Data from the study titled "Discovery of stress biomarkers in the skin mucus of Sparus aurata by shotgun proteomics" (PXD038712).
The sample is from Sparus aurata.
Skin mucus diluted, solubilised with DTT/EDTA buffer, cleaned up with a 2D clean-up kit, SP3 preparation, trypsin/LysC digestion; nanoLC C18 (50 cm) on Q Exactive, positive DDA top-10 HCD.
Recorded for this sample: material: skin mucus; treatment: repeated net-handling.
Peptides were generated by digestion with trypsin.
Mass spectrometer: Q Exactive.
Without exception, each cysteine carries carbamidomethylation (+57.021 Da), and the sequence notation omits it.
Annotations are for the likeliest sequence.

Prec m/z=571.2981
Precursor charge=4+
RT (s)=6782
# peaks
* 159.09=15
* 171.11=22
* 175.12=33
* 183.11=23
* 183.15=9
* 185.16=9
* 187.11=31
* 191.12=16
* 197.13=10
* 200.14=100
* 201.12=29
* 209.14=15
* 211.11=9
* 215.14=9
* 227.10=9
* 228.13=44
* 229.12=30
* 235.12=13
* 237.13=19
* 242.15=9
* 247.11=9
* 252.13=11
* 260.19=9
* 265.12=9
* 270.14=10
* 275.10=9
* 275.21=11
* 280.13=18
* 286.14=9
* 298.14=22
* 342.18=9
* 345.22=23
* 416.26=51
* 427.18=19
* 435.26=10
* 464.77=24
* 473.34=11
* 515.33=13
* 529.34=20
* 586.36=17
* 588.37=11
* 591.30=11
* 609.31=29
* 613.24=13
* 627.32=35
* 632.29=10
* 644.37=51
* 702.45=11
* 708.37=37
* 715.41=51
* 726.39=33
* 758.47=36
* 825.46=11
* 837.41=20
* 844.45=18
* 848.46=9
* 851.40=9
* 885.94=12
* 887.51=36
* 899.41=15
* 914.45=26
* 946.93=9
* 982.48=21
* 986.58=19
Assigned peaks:
y2+ 260.19
y8+ 982.48
y15++ 837.41
y16++ 885.94
y17++ 914.45
b2+ 228.13
b3+ 342.18
b2-NH3+ 211.11
a2+ 200.14
Candidates:
* NINLGPSGNPHAKPTDFDFLK, 90%
Chemical formula: C103H156N28O31 | Calculated mass: 2281.1491 Da | Error: +6.2 ppm | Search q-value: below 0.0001 | Source protein: Serine/threonine-protein kinase Sgk1 (SGK3, A0A671YLF5) | Protein's organism: Sparus aurata | Neutral mass: 2281.163 Da